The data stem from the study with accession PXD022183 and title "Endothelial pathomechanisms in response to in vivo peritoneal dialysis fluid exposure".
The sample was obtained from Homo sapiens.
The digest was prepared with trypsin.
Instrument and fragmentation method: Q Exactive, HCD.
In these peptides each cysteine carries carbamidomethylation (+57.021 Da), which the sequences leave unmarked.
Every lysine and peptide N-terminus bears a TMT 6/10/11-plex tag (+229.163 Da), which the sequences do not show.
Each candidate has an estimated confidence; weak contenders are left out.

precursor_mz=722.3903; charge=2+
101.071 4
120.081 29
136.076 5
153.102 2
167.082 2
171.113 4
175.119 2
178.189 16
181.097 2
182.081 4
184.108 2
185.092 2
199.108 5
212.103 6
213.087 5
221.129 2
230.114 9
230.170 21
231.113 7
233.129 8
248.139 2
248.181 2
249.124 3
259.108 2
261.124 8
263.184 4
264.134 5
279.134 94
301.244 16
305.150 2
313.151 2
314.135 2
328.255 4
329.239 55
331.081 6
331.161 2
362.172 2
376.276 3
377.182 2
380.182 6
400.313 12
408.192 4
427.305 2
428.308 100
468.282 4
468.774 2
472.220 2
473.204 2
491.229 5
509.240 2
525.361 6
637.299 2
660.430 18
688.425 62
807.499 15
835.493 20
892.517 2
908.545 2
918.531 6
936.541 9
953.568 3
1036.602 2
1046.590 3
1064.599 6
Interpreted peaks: y1 +Y (182.081) | y2 +P (279.134) | y3 +T (380.182) | b1 +V (329.239) | b2 +V (428.308) | b3 +P (525.361) | b4 +Y (688.425) | b5 +F (835.493) | b6 +T (936.541) | b7 +Q (1064.599) | y2-H2O (261.124) | y3-H2O (362.172) | b6-H2O (918.531) | b7-H2O (1046.590) | a1 (301.244) | a2 (400.313) | a4 (660.430) | a5 (807.499) | a6 (908.545) | a7 (1036.602) | internal TP-CO (171.113) | internal TP-H2O (181.097) | internal TP (199.108) | internal TQ-H2O (212.103) | internal FT-CO (221.129) | internal TQ (230.114) | internal FT-H2O (231.113) | internal FT (249.124) | internal TQT-H2O (313.151) | internal TQT (331.161) | internal FTQ (377.182) | internal PYF (408.192) | internal PYFT (509.240) | internal PYFTQ (637.299) | Q immonium (101.071) | F immonium (120.081) | Y immonium (136.076) | cleaved tag (230.170)
Best hit: VVPYFTQTPY
Est. probability: 99%
Modifications: only the fixed ones
Chemical formula: C68[13C]4H103N12[15N]O18
Matched intensity: 86%
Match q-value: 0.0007
Protein match: Basement membrane-specific heparan sulfate proteoglycan core protein (HSPG2, P98160)
Protein's organism: Homo sapiens
Order not shown by the fragments: none